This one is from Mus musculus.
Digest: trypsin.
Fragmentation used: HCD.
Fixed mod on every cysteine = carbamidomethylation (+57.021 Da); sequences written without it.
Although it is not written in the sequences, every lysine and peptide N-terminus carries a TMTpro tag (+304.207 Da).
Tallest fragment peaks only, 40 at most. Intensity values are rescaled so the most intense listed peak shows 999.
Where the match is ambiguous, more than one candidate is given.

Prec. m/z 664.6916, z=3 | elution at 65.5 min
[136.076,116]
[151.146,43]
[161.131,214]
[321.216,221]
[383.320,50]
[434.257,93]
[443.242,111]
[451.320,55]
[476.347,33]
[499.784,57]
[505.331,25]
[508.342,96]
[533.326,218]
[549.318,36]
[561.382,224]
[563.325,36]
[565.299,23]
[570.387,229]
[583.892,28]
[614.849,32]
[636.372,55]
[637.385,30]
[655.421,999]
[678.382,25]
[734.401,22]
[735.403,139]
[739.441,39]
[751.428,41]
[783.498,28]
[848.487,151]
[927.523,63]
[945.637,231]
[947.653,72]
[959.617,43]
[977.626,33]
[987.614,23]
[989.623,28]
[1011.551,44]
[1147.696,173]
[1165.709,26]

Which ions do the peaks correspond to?
imm(Y) = 136.076 | b1 = 434.257 | y1 = 451.320 | y2 = 508.342 | b2 = 565.299 | y3 = 637.385 | b3 = 678.382 | y4-NH3 = 734.401 | b4 = 735.403 | y4 = 751.428 | b5 = 848.487 | b6 = 1011.551

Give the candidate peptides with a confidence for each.
EMLGLYTENEGK (0.99)

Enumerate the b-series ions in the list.
b1, b2, b3, b4, b5 and b6.

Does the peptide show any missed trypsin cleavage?
There are none.